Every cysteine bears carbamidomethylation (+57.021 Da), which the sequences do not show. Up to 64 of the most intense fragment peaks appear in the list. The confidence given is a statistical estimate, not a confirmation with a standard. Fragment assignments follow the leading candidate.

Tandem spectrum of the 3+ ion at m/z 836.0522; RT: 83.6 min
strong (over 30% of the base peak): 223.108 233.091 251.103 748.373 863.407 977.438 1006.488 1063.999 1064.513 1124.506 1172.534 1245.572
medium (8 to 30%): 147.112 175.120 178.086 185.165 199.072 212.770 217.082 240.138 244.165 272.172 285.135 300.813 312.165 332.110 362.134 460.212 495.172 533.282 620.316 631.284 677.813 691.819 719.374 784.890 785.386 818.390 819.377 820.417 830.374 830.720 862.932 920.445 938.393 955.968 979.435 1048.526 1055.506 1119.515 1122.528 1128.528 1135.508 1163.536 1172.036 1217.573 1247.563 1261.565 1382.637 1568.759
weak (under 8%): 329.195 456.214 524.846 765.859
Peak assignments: [(175.120, "y1+ +R"), (272.172, "y2+ +P"), (329.195, "y3+ +G"), (533.282, "y5+ +GF"), (620.316, "y6+ +S"), (748.373, "y7+ +Q"), (863.407, "y8+ +D"), (977.438, "y9+ +N"), (1124.506, "y10+ +F"), (1261.565, "y11+ +H"), (631.284, "y11++"), (1568.759, "y14+ +PPL"), (784.890, "y14++"), (862.932, "y15++ +R"), (920.445, "y16++ +D"), (955.968, "y17++ +A"), (1006.488, "y18++ +T"), (1063.999, "y19++ +D"), (1128.528, "y20++ +E"), (1172.036, "y21++ +S"), (251.103, "b2+ +YS"), (495.172, "b4+ +ED"), (938.393, "b8+"), (1245.572, "b11+ +PPL"), (1382.637, "b12+ +H"), (691.819, "b12++"), (312.165, "y3-NH3+"), (1055.506, "y19-NH3++"), (1119.515, "y20-H2O++"), (1163.536, "y21-NH3++"), (233.091, "b2-H2O+"), (362.134, "b3-H2O+"), (223.108, "a2+"), (1217.573, "a11+"), (830.374, "parent-NH3+++"), (199.072, "int SE-H2O"), (217.082, "int SE"), (285.135, "int HF"), (332.110, "int SED"), (785.386, "y14++ M+1"), (1172.534, "y21++ M+1")]
Candidate sequences:
1. YSEDTADRPPLHFNDQSGFGPR	99%
Modified residues: none; Error: +1.5 ppm; Share of listed intensity explained: 80%; Backbone bonds with an ion: 18 of 21; Protein match: Cytochrome P450 2D4 (Cyp2d4, Q64680); Location: 97-118; Precursor neutral mass: 2505.135 Da; Order not shown by the fragments: P9-L11, G18-F19

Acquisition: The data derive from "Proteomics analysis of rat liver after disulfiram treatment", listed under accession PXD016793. This one is from Rattus norvegicus. The study asks how long-term dietary disulfiram changes the liver proteome in relation to its anti-obesity effects. Male Sprague-Dawley rats were fed standard diet alone or supplemented with a low or high dose of disulfiram for 12 weeks (8 per group). Livers were analysed by label-free proteomics. The protein sample was treated with trypsin for digestion. Mass spectrometer Q Exactive, fragmentation HCD.